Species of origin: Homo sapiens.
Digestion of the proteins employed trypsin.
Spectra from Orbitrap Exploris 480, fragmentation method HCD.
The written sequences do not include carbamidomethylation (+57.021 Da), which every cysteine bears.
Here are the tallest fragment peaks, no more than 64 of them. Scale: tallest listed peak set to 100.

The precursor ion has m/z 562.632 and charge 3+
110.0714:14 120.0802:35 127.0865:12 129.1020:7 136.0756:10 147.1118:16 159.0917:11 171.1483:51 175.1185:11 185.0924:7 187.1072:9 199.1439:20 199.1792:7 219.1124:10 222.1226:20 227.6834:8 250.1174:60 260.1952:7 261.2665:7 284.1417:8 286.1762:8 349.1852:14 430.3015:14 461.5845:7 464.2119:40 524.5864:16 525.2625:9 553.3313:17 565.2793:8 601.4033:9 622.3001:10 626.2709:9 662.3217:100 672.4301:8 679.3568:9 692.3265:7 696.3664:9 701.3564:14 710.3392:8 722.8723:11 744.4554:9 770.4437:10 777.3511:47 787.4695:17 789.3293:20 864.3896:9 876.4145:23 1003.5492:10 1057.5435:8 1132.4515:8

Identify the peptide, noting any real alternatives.
1) VVSPWNSEDAK[+43.0058]GLIK, probability 90%

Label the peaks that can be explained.
- 129.10: y1-H2O
- 147.11: y1
- 159.09: imm W
- 171.15: a2
- 199.14: b2
- 260.20: y2
- 286.18: b3
- 430.30: y4
- 601.40: y5
- 672.43: y6
- 770.44: y7-NH3
- 787.47: y7
- 1003.55: y9

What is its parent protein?
Pyruvate dehydrogenase E1 component subunit beta, mitochondrial (PDHB, P11177), residues 174 to 188.

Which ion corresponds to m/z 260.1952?
m/z 260.1952 corresponds to y2, i.e. the last 2 residues (IK), charge 1+.

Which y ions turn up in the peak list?
y1, y2, y4, y5, y6, y7 and y9.

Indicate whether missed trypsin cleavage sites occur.
There are none.